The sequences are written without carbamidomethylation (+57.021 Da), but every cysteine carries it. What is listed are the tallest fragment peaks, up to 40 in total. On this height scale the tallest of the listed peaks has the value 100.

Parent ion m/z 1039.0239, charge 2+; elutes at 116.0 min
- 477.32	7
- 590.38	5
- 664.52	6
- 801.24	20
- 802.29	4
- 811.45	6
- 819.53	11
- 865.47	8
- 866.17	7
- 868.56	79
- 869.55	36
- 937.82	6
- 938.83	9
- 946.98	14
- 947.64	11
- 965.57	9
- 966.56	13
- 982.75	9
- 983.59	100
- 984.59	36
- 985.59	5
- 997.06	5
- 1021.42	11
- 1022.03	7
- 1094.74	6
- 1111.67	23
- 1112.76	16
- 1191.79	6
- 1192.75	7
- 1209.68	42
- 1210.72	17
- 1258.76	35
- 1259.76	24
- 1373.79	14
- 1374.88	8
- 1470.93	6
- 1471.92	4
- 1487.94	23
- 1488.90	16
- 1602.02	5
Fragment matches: {"664.52": "y5", "811.45": "y6", "868.56": "y7", "983.59": "y8", "1111.67": "y9", "1258.76": "y10", "1373.79": "y11", "1487.94": "y12", "801.24": "y13^2", "865.47": "y14^2", "946.98": "y15^2", "982.75": "y16^2", "477.32": "b4", "590.38": "b5", "819.53": "b7", "966.56": "b8", "1209.68": "b10", "965.57": "y8-18", "1470.93": "y12-17", "1191.79": "b10-18", "1192.75": "b10-17", "869.55": "y7 M+1", "984.59": "y8 M+1", "1112.76": "y9 M+1", "1210.72": "b10 M+1", "1259.76": "y10 M+1", "1374.88": "y11 M+1", "1471.92": "y12-17 M+1", "1488.90": "y12 M+1"}
Peptide call: LAYEINDFKDGFYNIVR, probability 99%
Chemical formula: C97H141N23O28
Monoisotopic mass: 2076.0316 Da
Error: +0.8 ppm
Share of listed intensity explained: 89%
Cleavages seen: 12 of 16
Protein: Small ribosomal subunit protein bS6 (rpsF, A6QE47)
Species: Staphylococcus aureus
Residues the ladder does not order: Y13-R17

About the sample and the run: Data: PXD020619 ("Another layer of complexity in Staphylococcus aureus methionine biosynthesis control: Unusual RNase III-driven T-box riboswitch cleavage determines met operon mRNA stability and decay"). Biological source: Staphylococcus aureus subsp. aureus str. Newman. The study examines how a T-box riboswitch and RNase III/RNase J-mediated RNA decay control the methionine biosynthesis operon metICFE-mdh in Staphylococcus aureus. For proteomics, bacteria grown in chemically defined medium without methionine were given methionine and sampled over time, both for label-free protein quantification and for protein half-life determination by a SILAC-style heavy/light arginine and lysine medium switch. Cleavage enzyme: trypsin. Peptides were fragmented with CID. Fragments were measured at unit resolution, so match them within 0.5 m/z.